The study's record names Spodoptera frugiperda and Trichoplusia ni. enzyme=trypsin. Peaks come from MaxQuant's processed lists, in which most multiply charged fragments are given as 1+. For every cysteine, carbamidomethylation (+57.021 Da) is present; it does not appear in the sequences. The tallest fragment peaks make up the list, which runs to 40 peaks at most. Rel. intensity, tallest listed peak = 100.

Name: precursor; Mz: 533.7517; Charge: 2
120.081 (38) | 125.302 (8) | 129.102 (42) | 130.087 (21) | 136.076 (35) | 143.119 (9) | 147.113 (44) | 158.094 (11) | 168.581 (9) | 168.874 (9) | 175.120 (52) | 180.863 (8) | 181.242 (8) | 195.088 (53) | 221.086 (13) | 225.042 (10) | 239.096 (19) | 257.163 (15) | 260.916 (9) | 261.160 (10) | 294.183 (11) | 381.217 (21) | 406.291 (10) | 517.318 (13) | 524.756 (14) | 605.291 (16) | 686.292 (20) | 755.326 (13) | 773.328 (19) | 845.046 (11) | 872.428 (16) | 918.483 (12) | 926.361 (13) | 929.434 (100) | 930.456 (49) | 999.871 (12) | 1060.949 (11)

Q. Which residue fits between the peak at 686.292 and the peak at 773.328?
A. Between the peaks lies a gap of 87.036, matching serine (S), for which the residue mass is 87.032.

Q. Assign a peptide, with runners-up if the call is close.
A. HGSFQESFK
Reliability: 99%

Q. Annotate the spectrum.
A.
147.11 → y1
294.18 → y2
381.22 → y3
872.43 → y7
929.43 → y8
195.09 → b2
686.29 → b6
773.33 → b7
129.10 → y1-H2O
130.09 → y1-NH3
524.76 → precursor-H2O++
120.08 → imm. F

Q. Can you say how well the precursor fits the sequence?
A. The calculated m/z is 533.7513, so the error is +0.8 ppm.